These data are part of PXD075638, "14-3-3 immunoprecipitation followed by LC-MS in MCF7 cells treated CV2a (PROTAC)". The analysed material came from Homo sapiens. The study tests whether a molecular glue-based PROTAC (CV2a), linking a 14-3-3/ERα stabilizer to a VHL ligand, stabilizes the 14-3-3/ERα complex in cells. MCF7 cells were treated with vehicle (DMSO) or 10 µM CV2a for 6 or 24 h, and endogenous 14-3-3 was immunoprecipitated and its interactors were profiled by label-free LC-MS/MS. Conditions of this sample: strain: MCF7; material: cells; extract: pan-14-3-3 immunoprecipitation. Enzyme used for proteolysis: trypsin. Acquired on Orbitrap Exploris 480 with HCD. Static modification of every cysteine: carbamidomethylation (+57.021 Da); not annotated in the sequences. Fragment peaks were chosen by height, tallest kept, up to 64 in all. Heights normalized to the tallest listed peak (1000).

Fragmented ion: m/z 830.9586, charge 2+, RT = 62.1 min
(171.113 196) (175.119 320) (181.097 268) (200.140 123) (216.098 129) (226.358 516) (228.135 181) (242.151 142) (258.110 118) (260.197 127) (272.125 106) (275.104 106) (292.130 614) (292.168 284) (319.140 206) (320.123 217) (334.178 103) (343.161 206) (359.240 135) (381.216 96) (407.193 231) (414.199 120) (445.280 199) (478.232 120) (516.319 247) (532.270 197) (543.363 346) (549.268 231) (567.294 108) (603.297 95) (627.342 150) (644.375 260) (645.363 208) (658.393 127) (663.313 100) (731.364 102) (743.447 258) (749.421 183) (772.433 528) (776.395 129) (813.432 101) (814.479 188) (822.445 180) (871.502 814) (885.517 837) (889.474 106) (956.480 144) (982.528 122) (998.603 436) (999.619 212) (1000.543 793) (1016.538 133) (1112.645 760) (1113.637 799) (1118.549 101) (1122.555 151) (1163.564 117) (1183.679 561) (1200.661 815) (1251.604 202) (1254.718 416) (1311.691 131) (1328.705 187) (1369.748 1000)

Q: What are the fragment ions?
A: 175.119 = y1, 200.140 = internal NL-CO, 228.135 = internal NL, 258.110 = internal DAA, 292.168 = b2, 343.161 = internal LND, 359.240 = y3, 407.193 = b3, 414.199 = internal LNDA, 478.232 = b4, 543.363 = y5, 549.268 = b5, 658.393 = y6, 663.313 = b6, 749.421 = y14²⁺, 772.433 = y7, 776.395 = b7, 822.445 = prec-NH3²⁺, 885.517 = y8, 889.474 = b8, 998.603 = y9, 1112.645 = y10, 1118.549 = b10, 1183.679 = y11, 1254.718 = y12, 1369.748 = y13

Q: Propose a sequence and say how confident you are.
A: YKDAANLLNDALAIR 0.99
Looks chimeric with: GIYQSLEGAVQAGQLK, charge 2, m/z 831.45; its peaks: 171.113 = b2, 260.197 = y2, 334.178 = b3, 445.280 = y4, 516.319 = y5, 644.375 = y6, 743.447 = y7, 814.479 = y8, 871.502 = y9, 1000.543 = y10, 1200.661 = y12